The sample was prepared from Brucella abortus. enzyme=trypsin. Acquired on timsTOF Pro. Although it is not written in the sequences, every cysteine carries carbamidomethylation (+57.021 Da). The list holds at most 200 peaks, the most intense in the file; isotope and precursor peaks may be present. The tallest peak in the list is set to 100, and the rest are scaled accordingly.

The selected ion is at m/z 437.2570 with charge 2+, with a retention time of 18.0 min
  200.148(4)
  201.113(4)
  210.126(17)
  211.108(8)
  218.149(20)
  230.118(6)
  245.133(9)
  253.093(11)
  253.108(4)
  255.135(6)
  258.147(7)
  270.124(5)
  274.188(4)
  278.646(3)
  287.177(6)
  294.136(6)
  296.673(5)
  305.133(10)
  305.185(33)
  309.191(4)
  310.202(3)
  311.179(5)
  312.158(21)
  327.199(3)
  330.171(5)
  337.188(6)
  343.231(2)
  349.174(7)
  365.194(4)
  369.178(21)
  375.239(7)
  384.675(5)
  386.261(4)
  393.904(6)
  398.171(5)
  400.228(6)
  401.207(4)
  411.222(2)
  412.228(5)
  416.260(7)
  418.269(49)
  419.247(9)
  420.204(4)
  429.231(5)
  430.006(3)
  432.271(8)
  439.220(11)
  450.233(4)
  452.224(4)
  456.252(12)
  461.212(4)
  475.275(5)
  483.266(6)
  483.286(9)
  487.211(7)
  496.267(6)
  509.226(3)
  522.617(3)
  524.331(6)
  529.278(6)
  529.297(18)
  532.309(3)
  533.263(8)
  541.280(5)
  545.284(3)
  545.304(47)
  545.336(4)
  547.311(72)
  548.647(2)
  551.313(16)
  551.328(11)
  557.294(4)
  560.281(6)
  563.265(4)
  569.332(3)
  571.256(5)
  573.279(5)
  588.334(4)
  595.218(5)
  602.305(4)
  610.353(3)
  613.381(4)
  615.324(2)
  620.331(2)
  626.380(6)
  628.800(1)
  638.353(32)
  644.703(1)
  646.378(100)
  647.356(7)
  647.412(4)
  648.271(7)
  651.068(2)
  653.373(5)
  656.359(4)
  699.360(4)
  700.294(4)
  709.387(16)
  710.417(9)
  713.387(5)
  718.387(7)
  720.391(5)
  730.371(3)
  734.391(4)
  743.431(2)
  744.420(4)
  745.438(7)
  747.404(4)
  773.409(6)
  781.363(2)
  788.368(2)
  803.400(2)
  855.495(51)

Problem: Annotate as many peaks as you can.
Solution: y(6) = 646.378; y(5) = 547.311; y(4) = 418.269; y(3) = 305.185; b(6)-H2O = 638.353; y(2) = 218.149; y(5)-H2O = 529.297; b(2)-H2O = 210.126; b(7)-H2O = 709.387; b(5)-H2O = 551.313; b(4) = 456.252; b(4)-NH3 = 439.220; b(2)-NH3 = 211.108; y(7) = 745.438; y(3)-H2O = 287.177; int. ELSA = 401.207; b(6) = 656.359; b(3)-H2O = 309.191; b(5) = 569.332; b(3) = 327.199

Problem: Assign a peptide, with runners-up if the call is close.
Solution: QVVELSAK (99%)

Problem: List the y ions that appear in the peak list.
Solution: y2, y3, y4, y5, y6 and y7.

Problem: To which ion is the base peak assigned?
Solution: It is y(6) at m/z 646.378: the last 6 residues (VELSAK), charge 1+.

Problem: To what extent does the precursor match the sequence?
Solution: The expected m/z is 437.2556, making the error +3.1 ppm.